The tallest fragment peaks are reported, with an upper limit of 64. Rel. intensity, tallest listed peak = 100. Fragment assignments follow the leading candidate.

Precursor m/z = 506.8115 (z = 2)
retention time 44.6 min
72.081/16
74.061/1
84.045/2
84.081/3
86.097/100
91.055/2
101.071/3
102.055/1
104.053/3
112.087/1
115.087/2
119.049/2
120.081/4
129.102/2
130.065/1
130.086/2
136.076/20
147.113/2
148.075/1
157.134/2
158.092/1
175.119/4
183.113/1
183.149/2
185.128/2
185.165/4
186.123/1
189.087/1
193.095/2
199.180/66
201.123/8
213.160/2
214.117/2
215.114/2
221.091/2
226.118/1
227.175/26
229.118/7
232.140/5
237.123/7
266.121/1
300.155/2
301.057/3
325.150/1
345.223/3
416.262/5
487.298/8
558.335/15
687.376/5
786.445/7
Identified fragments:
- 175.119: y_1
- 232.140: y_2
- 345.223: y_3
- 416.262: y_4
- 487.298: y_5
- 558.335: y_6
- 687.376: y_7
- 786.445: y_8
- 227.175: b_2
- 158.092: y_1-NH3
- 215.114: y_2-NH3
- 199.180: a_2
- 157.134: internal AI-CO
- 185.128: internal AI
- 185.165: internal IV-CO
- 201.123: internal VE-CO
- 213.160: internal IV
- 214.117: internal AAA
- 229.118: internal VE
- 300.155: internal VEA
- 72.081: V immonium
- 84.045: E-H2O immonium
- 86.097: L/I immonium
- 102.055: E immonium
- 112.087: R-NH3 immonium
Call: IIVEAAAIGR, probability 0.99
Molecular formula: C45H81N13O13; Precursor error: +0.8 ppm; Bond coverage: 8 of 9; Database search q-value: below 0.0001; Source protein: D-alanine--D-alanine ligase (ddl, A0A0B6ABZ2)

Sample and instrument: Sample: Priestia megaterium NBRC 15308 = ATCC 14581. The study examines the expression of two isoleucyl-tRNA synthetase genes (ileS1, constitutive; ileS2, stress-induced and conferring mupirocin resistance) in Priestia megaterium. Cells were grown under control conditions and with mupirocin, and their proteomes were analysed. The sample: strain: NBRC 15308 (ATCC 14581). The peptides result from digestion with trypsin. The instrument used was Q Exactive.